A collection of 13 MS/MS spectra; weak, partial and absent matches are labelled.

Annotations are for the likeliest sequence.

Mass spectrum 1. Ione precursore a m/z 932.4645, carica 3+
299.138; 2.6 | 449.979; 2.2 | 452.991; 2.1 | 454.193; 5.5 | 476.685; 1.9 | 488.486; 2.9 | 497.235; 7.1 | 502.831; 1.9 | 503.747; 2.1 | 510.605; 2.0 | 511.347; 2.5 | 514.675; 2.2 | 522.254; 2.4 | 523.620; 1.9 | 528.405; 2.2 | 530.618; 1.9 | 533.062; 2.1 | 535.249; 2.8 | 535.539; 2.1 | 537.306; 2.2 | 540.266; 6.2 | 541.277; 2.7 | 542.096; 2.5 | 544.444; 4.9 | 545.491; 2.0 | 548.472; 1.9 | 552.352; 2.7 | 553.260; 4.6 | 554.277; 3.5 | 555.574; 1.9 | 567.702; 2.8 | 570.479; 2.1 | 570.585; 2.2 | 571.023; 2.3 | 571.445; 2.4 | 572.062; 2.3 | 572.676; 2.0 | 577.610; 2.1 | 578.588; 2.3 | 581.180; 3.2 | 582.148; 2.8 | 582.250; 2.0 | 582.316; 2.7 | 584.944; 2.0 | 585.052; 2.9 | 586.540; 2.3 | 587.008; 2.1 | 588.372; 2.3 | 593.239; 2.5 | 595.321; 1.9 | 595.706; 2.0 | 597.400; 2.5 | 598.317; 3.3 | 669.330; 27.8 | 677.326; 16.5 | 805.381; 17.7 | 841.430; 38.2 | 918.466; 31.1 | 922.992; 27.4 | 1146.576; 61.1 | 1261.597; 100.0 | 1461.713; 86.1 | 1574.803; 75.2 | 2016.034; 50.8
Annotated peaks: 540.266 [y4] | 677.326 [y5 +H] | 805.381 [y6 +Q] | 918.466 [y7 +I] | 1146.576 [y9 +EV] | 1261.597 [y10 +D] | 1461.713 [y12 +SI] | 1574.803 [y13 +L] | 2016.034 [y18] | 522.254 [y4-18] | 299.138 [a2] | 497.235 [PVQGN(+0.98) internal]
Proposed sequence: YYEPVQGN(+0.98)GLVLSIDEVIQHYTEK
Posterior probability: 85%
Calculated monoisotopic mass: 2794.3701 Da

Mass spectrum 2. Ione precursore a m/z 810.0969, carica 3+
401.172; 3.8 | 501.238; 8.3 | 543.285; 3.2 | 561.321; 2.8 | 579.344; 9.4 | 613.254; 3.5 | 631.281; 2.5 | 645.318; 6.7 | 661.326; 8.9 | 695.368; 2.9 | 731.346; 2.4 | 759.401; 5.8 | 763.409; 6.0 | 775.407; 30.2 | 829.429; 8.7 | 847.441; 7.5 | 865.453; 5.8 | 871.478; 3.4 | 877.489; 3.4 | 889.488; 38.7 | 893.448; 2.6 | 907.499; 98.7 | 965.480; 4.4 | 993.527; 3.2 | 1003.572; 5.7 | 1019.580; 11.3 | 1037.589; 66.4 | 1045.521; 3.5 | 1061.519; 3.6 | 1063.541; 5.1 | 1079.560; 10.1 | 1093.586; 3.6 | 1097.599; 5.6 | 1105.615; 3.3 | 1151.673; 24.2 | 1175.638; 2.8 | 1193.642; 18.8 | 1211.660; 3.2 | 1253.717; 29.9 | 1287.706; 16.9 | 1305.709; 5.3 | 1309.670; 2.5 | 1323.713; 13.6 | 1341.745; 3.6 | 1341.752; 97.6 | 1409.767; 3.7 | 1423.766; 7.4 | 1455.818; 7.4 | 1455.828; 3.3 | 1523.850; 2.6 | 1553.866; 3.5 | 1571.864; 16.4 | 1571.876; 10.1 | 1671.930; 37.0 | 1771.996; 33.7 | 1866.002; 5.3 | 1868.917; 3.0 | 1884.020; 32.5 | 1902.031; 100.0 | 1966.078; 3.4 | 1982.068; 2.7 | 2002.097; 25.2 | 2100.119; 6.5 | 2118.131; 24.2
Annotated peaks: 1063.541 [b20^2] | 1982.068 [y19-18]
Proposed sequence: IGEEPN(+0.98)GVPSNLMPYITKIAVGK
Posterior probability: 30%
Alternative assignments: IGEEPNGVPSN(+0.98)LMPYITKIAVGK (5%)

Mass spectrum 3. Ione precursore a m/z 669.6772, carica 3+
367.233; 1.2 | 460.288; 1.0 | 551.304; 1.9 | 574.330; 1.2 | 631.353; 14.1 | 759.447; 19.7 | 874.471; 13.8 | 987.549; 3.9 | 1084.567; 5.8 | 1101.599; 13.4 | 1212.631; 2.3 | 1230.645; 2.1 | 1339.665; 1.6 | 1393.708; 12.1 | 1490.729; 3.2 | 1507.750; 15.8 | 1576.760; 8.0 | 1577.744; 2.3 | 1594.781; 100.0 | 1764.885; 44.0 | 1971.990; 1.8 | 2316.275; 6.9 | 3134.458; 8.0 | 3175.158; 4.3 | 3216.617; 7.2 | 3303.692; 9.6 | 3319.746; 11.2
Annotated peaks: 460.288 [y4] | 574.330 [y5 +N] | 631.353 [y6 +G] | 759.447 [y7 +K] | 874.471 [y8 +D] | 987.549 [y9 +I] | 1101.599 [y10 +N] | 551.304 [y10^2] | 1230.645 [y11 +E] | 1393.708 [y12 +Y] | 1507.750 [y13 +N] | 1594.781 [y14 +S] | 1764.885 [y16 +GL] | 1084.567 [y10-17] | 1212.631 [y11-18] | 1490.729 [y13-17] | 1576.760 [y14-18] | 1577.744 [y14-17]
Proposed sequence: EIGLSNYENIDKGNLTAR
Posterior probability: 99%
Calculated monoisotopic mass: 2006.0069 Da

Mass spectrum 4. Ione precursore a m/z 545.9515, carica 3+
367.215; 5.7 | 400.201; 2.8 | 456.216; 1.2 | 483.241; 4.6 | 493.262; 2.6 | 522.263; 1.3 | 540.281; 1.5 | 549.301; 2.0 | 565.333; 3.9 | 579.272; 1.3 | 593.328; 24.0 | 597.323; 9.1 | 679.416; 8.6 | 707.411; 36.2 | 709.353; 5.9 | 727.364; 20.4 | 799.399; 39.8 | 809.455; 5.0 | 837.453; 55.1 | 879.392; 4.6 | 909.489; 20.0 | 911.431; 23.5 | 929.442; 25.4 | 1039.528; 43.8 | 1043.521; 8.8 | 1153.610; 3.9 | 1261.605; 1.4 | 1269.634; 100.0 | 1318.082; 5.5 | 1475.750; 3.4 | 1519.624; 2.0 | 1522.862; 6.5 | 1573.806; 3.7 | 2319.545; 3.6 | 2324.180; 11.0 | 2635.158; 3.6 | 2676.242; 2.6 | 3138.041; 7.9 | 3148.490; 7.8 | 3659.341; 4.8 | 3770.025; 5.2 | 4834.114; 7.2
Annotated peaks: -
Proposed sequence: unidentified

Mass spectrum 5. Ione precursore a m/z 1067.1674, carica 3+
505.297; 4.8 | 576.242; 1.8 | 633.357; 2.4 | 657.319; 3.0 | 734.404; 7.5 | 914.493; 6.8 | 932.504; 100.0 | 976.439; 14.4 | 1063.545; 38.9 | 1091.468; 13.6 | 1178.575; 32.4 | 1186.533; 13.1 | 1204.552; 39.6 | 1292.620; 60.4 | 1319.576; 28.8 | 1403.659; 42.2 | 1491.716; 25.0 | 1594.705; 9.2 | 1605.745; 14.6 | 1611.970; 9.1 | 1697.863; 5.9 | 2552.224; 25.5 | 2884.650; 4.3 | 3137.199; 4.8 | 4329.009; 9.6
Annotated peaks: 505.297 [y5] | 633.357 [y6 +Q] | 734.404 [y7 +T] | 932.504 [y9 +PT] | 1063.545 [y10 +M] | 1178.575 [y11 +D] | 1292.620 [y12 +N] | 1491.716 [y14 +AQ] | 1605.745 [y15 +N] | 976.439 [b9] | 1091.468 [b10 +D] | 1204.552 [b11 +I] | 1319.576 [b12 +D] | 1594.705 [b14 +FQ] | 914.493 [y9-18] | 1403.659 [y13-17] | 1186.533 [b11-18]
Proposed sequence: N(+0.98)GFKDGENIDIDFQNAQNDMPTTQSIASK
Posterior probability: 75%
Alternative assignments: NGFKDGEN(+0.98)IDIDFQNAQNDMPTTQSIASK (5%)

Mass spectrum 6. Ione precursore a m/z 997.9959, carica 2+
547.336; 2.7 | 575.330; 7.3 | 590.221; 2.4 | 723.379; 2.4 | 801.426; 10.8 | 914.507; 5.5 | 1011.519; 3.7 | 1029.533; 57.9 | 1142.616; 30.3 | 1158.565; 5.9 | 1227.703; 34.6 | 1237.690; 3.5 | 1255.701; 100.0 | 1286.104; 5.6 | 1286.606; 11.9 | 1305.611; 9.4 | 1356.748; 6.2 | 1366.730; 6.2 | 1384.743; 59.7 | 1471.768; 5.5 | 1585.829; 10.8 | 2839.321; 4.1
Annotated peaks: 575.330 [b5] | 801.426 [b7 +PE] | 914.507 [b8 +L] | 1029.533 [b9 +D] | 1142.616 [b10 +L] | 1255.701 [b11 +I] | 1384.743 [b12 +E] | 1471.768 [b13 +S] | 1585.829 [b14 +N] | 1011.519 [b9-18] | 1237.690 [b11-18] | 1366.730 [b12-18] | 547.336 [a5] | 1227.703 [a11] | 1356.748 [a12]
Proposed sequence: RGTLFPELDLIESNNYN
Posterior probability: 99%
Calculated monoisotopic mass: 1993.9745 Da

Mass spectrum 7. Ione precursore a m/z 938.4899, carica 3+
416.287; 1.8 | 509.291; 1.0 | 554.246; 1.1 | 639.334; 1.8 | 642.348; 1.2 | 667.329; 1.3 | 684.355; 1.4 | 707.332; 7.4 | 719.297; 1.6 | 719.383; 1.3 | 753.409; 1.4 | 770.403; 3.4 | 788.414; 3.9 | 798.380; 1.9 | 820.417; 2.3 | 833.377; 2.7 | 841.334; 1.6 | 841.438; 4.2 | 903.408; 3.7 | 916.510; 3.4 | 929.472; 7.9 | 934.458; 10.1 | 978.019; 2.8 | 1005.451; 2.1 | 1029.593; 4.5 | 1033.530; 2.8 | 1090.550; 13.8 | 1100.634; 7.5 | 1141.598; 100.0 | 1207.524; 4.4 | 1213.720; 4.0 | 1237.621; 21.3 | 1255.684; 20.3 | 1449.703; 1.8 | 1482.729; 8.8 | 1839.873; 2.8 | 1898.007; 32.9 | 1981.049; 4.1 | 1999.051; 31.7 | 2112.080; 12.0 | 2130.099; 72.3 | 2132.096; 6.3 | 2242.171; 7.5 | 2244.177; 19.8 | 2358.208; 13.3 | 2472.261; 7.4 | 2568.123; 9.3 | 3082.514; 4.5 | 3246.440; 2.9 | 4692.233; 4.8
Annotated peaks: 416.287 [y4] | 788.414 [y7 +EQN(+0.98)] | 916.510 [y8 +K] | 1029.593 [y9 +L] | 1100.634 [y10 +A] | 1213.720 [y11 +I] | 1898.007 [y17] | 1999.051 [y18 +T] | 2130.099 [y19 +M] | 2358.208 [y21 +DI] | 2472.261 [y22 +N] | 684.355 [b6] | 642.348 [y6-17] | 770.403 [y7-18] | 1981.049 [y18-18] | 2112.080 [y19-18] | 554.246 [b5-17] | 667.329 [b6-17] | 798.380 [b7-17]
Proposed sequence: LDLNDIMTPQQAMEIALKEQN(+0.98)GIVK
Posterior probability: 90%
Calculated monoisotopic mass: 2812.4351 Da; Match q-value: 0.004

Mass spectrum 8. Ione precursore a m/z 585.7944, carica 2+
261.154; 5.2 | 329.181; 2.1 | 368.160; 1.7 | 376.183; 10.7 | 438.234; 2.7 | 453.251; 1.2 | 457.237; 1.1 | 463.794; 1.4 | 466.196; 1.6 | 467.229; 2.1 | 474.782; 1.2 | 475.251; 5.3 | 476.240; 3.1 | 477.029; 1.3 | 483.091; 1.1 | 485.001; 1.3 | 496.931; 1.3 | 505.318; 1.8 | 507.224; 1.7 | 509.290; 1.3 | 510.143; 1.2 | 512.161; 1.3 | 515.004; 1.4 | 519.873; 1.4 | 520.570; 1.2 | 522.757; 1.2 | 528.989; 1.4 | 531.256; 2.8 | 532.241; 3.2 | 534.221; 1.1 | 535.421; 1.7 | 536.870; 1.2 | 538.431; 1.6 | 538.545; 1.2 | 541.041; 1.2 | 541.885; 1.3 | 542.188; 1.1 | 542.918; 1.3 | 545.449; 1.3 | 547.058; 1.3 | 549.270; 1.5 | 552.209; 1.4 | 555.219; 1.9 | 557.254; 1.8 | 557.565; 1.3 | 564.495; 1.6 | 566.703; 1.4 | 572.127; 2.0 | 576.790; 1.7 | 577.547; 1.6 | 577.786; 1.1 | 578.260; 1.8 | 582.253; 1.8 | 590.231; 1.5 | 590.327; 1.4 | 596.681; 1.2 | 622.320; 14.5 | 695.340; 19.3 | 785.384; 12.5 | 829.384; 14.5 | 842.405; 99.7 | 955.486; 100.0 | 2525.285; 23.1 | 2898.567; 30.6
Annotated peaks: 261.154 [y2 +NK] | 376.183 [y3 +N(+0.98)] | 475.251 [y4 +V] | 622.320 [y5 +F] | 785.384 [y6 +Y] | 842.405 [y7 +G] | 955.486 [y8 +L] | 329.181 [b3 +NTL] | 549.270 [b5 +GY] | 457.237 [y4-18] | 531.256 [b5-18] | 532.241 [b5-17] | 576.790 [precursor-18^2] | 368.160 [GYF internal] | 467.229 [GYFV internal]
Proposed sequence: NTLGYFVN(+0.98)NK
Posterior probability: 95%
Calculated monoisotopic mass: 1169.5717 Da; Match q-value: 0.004

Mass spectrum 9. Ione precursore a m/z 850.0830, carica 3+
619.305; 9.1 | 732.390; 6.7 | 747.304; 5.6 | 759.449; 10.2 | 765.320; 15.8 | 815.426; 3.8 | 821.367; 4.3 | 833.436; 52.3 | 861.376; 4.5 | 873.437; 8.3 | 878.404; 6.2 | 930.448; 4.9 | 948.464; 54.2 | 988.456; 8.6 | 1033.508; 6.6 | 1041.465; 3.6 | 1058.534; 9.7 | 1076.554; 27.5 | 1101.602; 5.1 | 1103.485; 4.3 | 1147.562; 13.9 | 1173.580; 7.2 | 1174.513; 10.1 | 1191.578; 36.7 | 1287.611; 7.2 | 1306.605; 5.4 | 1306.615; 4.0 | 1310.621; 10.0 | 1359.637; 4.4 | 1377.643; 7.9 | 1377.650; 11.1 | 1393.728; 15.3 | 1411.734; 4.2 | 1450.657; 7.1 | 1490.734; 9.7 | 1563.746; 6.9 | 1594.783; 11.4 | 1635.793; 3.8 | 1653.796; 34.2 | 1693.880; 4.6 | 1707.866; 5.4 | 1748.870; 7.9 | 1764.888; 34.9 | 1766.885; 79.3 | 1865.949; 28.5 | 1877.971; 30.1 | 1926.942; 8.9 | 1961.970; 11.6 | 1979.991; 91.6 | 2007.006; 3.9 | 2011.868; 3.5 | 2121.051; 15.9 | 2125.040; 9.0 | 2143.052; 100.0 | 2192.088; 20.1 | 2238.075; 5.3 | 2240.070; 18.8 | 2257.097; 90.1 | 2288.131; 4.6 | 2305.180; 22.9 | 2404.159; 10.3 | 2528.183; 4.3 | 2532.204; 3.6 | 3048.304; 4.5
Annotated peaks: 619.305 [y6] | 732.390 [y7 +I] | 833.436 [y8 +T] | 948.464 [y9 +N(+0.98)] | 1076.554 [y10 +K] | 1191.578 [y11 +D] | 1306.615 [y12 +D] | 1377.650 [y13 +A] | 1490.734 [y14 +I] | 1653.796 [y15 +Y] | 1766.885 [y16 +I] | 1865.949 [y17 +V] | 1979.991 [y18 +N] | 2143.052 [y19 +Y] | 2257.097 [y20 +N] | 2404.159 [y21 +F] | 815.426 [y8-18] | 930.448 [y9-18] | 1173.580 [y11-18] | 1359.637 [y13-18] | 1635.793 [y15-18] | 1748.870 [y16-18] | 1961.970 [y18-18] | 2125.040 [y19-18] | 2240.070 [y20-17] | 765.320 [b7-17] | 878.404 [b8-17] | 1041.465 [b9-17]
Proposed sequence: GSFNYNVIYIADDKN(+0.98)TISNVDGK
Posterior probability: 99%
Calculated monoisotopic mass: 2547.2129 Da; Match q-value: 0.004

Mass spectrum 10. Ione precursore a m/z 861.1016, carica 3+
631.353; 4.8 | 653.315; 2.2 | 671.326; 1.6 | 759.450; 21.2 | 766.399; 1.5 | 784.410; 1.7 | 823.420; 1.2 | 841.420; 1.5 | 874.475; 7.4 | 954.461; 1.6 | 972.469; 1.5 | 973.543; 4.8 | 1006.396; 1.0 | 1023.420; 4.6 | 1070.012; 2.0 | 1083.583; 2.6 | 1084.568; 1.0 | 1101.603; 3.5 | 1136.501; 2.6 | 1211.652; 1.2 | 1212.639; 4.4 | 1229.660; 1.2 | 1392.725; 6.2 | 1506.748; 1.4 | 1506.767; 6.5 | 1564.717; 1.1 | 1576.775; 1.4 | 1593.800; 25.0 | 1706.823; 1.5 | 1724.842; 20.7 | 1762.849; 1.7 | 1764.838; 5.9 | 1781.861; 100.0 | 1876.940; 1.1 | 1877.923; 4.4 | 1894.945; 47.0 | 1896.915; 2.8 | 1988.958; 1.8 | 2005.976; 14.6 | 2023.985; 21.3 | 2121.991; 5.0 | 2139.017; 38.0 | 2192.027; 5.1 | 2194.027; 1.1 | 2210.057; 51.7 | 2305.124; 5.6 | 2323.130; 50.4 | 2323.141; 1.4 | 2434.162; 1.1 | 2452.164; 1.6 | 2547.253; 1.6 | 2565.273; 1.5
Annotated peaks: 631.353 [y6] | 759.450 [y7 +K] | 874.475 [y8 +D] | 973.543 [y9 +V] | 1101.603 [y10 +Q] | 1229.660 [y11 +Q] | 1392.725 [y12 +Y] | 1506.767 [y13 +N] | 1593.800 [y14 +S] | 671.326 [b6] | 784.410 [b7 +L] | 2121.991 [b19] | 1083.583 [y10-18] | 1084.568 [y10-17] | 1211.652 [y11-18] | 1212.639 [y11-17] | 1576.775 [y14-17] | 653.315 [b6-18] | 766.399 [b7-18] | 823.420 [b8-18]
Proposed sequence: LEIAN(+0.98)ELGM(+15.99)SNYQQVDKGNLTAR
Posterior probability: 90%
Calculated monoisotopic mass: 2580.2490 Da; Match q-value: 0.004

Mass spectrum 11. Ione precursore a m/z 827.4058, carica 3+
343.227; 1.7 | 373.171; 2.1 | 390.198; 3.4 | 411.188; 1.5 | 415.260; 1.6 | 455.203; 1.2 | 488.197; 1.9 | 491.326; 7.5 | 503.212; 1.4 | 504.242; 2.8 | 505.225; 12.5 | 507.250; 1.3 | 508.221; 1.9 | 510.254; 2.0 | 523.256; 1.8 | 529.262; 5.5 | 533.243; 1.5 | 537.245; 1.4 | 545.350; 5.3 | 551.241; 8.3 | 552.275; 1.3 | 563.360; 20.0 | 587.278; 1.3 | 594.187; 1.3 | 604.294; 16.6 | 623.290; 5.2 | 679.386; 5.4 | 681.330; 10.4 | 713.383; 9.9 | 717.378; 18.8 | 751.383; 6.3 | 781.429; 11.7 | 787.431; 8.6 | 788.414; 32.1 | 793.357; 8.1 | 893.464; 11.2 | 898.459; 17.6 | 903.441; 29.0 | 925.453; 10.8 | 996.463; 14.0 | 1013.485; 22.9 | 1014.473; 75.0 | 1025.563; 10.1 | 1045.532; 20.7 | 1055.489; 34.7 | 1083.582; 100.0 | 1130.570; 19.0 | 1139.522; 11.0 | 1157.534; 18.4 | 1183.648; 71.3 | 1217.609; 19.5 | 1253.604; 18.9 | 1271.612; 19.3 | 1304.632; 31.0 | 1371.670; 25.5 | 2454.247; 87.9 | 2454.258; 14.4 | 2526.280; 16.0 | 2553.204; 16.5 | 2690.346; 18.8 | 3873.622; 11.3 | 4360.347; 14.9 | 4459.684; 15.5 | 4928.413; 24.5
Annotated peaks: 390.198 [y3 +NEK] | 505.225 [y4 +N(+0.98)] | 604.294 [y5 +V] | 717.378 [y6 +L] | 788.414 [y7 +A] | 903.441 [y8 +D] | 1130.570 [y10 +VQ] | 1217.609 [y11 +S] | 1304.632 [y12 +S] | 529.262 [b5] | 713.383 [b7 +AL] | 898.459 [b9 +NA] | 1045.532 [b10 +F] | 373.171 [y3-17] | 488.197 [y4-17] | 1013.485 [y9-18] | 1014.473 [y9-17] | 507.250 [y9-18^2]
Proposed sequence: KEAEAALNAFMSSVQDALVN(+0.98)NEK
Posterior probability: 95%
Calculated monoisotopic mass: 2479.1901 Da; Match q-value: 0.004

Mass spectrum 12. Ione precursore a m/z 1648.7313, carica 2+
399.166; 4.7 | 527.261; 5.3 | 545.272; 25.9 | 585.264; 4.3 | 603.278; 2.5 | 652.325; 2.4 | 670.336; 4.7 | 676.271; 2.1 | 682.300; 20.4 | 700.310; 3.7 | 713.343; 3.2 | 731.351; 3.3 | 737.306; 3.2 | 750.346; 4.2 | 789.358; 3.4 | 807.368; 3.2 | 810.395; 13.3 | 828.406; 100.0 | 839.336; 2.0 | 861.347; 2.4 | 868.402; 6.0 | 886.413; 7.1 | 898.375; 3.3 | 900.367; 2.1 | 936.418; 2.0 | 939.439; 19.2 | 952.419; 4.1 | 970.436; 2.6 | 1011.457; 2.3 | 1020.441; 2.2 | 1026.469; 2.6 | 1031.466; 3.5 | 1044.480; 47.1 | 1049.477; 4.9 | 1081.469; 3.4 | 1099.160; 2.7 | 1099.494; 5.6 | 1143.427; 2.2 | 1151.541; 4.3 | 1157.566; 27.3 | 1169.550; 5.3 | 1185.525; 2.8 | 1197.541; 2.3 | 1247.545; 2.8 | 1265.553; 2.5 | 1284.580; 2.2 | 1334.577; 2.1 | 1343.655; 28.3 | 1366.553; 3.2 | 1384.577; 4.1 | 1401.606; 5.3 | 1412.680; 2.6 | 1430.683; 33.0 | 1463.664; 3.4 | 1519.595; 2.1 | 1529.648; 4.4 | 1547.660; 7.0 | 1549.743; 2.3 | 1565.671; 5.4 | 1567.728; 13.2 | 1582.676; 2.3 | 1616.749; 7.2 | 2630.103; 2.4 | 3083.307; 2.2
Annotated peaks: 545.272 [y4] | 731.351 [y5 +W] | 828.406 [y6 +P] | 1044.480 [y8 +SE] | 1157.566 [y9 +I] | 1343.655 [y10 +W] | 1430.683 [y11 +S] | 1616.749 [y12 +W] | 1582.676 [b14] | 527.261 [y4-18] | 713.343 [y5-18] | 810.395 [y6-18] | 939.439 [y7-18] | 1026.469 [y8-18] | 1412.680 [y11-18] | 603.278 [b6-17] | 750.346 [b7-17] | 807.368 [b8-17] | 970.436 [b9-17] | 1185.525 [b11-18] | 1401.606 [b13-18] | 399.166 [PWD internal] | 670.336 [PWSWI internal] | 682.300 [PWPWD internal]
Proposed sequence: YGALTNFGYESSEYPWSWISEPWPWDK at M+1
Posterior probability: 90%
Calculated monoisotopic mass: 3294.4611 Da; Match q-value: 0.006

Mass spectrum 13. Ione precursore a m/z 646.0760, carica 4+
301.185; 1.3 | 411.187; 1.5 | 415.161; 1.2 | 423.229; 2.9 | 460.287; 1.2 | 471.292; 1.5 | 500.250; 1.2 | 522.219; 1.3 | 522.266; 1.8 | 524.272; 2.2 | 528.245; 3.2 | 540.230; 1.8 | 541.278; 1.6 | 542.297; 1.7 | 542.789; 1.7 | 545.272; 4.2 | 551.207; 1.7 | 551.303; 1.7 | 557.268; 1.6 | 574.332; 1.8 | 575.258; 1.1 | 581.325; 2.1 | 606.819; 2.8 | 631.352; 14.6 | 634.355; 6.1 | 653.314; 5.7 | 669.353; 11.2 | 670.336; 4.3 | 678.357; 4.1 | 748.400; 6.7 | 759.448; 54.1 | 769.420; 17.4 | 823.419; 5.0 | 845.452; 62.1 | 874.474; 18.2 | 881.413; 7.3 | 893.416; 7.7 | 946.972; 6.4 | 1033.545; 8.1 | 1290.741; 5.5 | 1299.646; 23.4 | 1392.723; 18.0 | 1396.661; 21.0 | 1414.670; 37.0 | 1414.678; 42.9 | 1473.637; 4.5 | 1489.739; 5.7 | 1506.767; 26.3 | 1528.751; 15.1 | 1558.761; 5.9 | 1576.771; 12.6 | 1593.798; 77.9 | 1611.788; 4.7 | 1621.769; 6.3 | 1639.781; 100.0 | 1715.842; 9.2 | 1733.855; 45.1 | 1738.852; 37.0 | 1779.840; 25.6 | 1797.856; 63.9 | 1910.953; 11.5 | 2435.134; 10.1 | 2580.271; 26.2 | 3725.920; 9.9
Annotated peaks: 460.287 [y4] | 574.332 [y5 +N] | 631.352 [y6 +G] | 759.448 [y7 +K] | 874.474 [y8 +D] | 551.303 [y10^2 +QV] | 1392.723 [y12 +YQ] | 1506.767 [y13 +N] | 1593.798 [y14 +S] | 1797.856 [y16 +GM(+15.99)] | 1910.953 [y17 +L] | 670.336 [b6] | 542.297 [y10-18^2] | 542.789 [y10-17^2] | 606.819 [y11-17^2] | 1489.739 [y13-17] | 1576.771 [y14-17] | 1733.855 [y16-64] | 1779.840 [y16-18] | 946.972 [y17-18^2] | 524.272 [b5-17] | 653.314 [b6-17] | 823.419 [b8-17] | 2580.271 [precursor]
Proposed sequence: LEIANELGM(+15.99)SNYQQVDKGNLTAR at M+1
Posterior probability: 98%
Calculated monoisotopic mass: 2579.2650 Da; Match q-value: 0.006

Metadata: Sample: Clostridioides difficile 630. Conditions of this sample: strain: 630; method: 15N metabolic labelling; ZIC-HILIC fractionation; nanoLC FT-ICR MS/MS. Proteolysis was carried out with trypsin.